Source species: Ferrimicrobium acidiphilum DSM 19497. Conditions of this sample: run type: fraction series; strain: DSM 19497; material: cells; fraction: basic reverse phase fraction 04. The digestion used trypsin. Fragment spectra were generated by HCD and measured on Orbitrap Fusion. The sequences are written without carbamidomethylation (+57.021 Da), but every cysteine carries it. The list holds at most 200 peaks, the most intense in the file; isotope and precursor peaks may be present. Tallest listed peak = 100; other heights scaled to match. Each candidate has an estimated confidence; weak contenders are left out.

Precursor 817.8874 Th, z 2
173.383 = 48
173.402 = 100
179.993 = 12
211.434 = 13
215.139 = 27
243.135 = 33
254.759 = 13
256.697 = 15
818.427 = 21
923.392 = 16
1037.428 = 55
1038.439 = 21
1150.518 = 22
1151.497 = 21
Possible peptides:
1) EILELNDQNFDER (prob. 0.90)
Modified residues: none | Chemical formula: C69H107N19O27 | Calculated mass: 1633.7584 Da | Error: +1.1 ppm | Explained intensity: 42% | Source protein: Thioredoxin (trxA2, A0A0D8FT52) | Protein positions: 4-16 | Observed mass: 1633.760 Da | Termini: one end was not made by the enzyme | Order not fixed by the main ion series: E1-I2, L3-E4, D7-R13
Matched peaks: 215.139 [a2], 243.135 [b2], 923.392 [y7], 1037.428 [y8], 1038.439 [y8 isotope], 1150.518 [y9]